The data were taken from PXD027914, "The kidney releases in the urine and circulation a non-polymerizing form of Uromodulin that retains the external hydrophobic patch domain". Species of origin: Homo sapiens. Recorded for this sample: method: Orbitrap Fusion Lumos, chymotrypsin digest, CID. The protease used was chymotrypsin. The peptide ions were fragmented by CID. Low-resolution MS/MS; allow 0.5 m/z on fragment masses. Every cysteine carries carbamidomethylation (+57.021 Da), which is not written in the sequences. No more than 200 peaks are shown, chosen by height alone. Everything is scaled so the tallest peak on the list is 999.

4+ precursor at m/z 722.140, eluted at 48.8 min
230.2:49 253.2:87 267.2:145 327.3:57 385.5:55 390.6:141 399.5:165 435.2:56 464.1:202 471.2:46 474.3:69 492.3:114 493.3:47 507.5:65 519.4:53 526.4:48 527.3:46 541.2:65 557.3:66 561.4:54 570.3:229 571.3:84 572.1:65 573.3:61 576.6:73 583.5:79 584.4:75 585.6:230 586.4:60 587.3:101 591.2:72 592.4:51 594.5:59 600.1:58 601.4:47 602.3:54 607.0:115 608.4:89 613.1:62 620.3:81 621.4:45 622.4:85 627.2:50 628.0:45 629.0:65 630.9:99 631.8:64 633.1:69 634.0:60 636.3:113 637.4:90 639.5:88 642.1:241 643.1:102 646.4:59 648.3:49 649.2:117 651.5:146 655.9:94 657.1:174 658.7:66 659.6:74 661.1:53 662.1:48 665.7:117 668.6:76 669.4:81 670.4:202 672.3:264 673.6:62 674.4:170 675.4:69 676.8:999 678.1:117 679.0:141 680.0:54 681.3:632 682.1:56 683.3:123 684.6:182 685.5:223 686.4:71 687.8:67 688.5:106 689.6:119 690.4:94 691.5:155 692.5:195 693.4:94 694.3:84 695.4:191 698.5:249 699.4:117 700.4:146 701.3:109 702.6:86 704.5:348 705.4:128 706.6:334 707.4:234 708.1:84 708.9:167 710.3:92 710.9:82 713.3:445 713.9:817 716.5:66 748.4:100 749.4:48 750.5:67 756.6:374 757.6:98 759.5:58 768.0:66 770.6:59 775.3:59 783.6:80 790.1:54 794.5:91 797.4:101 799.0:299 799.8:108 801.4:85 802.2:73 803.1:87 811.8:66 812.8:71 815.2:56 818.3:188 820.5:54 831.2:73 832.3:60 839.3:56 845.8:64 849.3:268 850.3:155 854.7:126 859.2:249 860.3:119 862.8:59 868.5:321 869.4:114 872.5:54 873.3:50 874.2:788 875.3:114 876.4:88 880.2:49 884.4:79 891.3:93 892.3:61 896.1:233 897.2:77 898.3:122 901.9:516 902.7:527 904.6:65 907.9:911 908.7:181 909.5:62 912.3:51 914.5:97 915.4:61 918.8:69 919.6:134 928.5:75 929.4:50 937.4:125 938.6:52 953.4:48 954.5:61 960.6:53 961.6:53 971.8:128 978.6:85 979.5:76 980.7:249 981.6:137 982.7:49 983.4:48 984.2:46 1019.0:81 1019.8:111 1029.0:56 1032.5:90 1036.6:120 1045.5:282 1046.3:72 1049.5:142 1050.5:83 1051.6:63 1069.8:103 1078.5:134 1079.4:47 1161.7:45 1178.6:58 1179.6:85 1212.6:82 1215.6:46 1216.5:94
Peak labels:
y2 +TF 267.2
y4 +PA 435.2
y5 +G 492.3
y7 +GA 620.3
y8 +K 748.4
y9 +T 849.3
y10 +E 978.6
y11 +A 1049.5
y12 +E 1178.6
y17^2 859.2
y20^2 +SGV 980.7
b5 570.3
b6 +K 698.5
b7 +V 797.4
b7^2 399.5
b12^2 642.1
b14^2 +TK 756.6
b16^2 +PV 854.7
b20^2 1069.8
b26^3 874.2
y5+i 493.3
b5+i 571.3
b6+i 699.4
y8+i 749.4
y9+i 850.3
y11+i 1050.5
Candidate peptides:
* LRDGQKVESGVLTKPVEAETKGAGPATF (99%)
PTMs: none
Calculated monoisotopic mass: 2884.5294 Da
Backbone bonds with an ion: 16 of 27
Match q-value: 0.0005
Stretches of unproven order: L1-Q5, S9-V11, T13-K14, P15-V16, G22-A23, P25-A26, T27-F28